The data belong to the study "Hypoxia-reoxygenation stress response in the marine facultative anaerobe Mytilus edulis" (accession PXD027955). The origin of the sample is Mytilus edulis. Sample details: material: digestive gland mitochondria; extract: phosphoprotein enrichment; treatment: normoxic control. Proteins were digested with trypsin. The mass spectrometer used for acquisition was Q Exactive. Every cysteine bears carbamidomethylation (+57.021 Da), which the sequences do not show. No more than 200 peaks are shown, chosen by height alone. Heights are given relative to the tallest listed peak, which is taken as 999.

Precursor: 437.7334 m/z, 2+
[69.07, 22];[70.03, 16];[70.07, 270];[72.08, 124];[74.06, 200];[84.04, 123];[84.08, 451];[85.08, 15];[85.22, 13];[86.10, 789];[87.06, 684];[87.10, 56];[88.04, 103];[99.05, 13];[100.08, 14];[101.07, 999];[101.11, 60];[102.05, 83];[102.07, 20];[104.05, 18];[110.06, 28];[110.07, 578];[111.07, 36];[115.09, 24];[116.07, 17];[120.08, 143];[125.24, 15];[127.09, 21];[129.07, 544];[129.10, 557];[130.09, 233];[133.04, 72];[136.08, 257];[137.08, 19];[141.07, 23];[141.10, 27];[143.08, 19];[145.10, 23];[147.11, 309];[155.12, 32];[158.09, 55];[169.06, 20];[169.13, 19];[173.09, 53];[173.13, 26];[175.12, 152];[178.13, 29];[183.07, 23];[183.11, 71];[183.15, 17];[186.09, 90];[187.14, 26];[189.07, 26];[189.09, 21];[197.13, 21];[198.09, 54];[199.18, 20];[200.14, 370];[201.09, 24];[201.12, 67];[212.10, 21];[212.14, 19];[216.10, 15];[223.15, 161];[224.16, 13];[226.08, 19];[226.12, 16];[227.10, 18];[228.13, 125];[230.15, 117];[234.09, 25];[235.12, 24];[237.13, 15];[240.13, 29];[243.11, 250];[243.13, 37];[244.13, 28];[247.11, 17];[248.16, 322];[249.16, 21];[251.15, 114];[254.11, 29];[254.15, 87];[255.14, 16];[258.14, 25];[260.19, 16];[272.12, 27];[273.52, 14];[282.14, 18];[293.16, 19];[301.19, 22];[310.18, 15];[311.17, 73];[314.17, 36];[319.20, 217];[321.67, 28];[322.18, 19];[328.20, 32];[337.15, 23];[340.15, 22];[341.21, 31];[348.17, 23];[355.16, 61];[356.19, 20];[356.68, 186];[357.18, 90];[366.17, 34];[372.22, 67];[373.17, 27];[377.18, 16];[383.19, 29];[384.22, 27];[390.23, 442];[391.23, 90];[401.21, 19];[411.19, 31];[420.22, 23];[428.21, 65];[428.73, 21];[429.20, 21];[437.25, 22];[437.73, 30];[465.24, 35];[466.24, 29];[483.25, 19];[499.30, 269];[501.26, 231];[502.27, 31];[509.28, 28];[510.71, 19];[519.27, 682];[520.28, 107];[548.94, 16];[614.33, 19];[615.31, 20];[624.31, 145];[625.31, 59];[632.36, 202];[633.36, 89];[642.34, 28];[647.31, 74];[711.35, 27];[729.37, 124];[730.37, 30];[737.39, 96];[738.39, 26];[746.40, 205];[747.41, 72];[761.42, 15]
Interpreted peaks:
imm. T: 74.06
imm. E-H2O: 84.04
imm. K-NH3: 84.08
imm. K-NH3 13C: 85.08
imm. L/I: 86.10
imm. N: 87.06
imm. L/I 13C: 87.10
a2: 101.07
imm. K: 101.11
imm. E: 102.05
a2 13C: 102.07
internal AA-CO: 115.09
b2: 129.07
y1-H2O: 129.10
y1-NH3: 130.09
internal AA: 143.08
internal AT-CO: 145.10
y1: 147.11
internal AN-CO: 158.09
internal AT: 173.09
internal EA-H2O: 183.07
internal AN: 186.09
internal NI-CO: 200.14
internal EA: 201.09
b3-NH3: 226.08
internal AAT-H2O: 226.12
internal NI: 228.13
y2-H2O: 230.15
b3: 243.11
internal IE: 243.13
internal AAT: 244.13
y2: 248.16
y2 13C: 249.16
internal EAA-H2O: 254.11
internal EAA: 272.12
y3-H2O: 301.19
internal IEA: 314.17
y3: 319.20
a4: 328.20
b4: 356.19
internal NIE: 357.18
y4-H2O: 372.22
internal EAAT: 373.17
y4: 390.23
y4 13C: 391.23
internal ANIE: 428.21
prec-H2O++: 428.73
prec++: 437.73
y5-H2O: 501.26
y5-H2O 13C: 502.27
y5: 519.27
y5 13C: 520.28
y6: 632.36
y7-NH3: 729.37
y7-NH3 13C: 730.37
y7: 746.40
y7 13C: 747.41
Hits:
  GANIEAATK (confidence 99%)
Modifications: none
Formula: C36H63N11O14
Mass error: -3.8 ppm
Share of listed intensity explained: 67%
Bond coverage: 7 of 8
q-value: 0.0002
From protein: ANK (MEDL_67026, A0A8S3VL63)
Precursor neutral mass: 873.452 Da
Order not shown by the fragments: G1-A2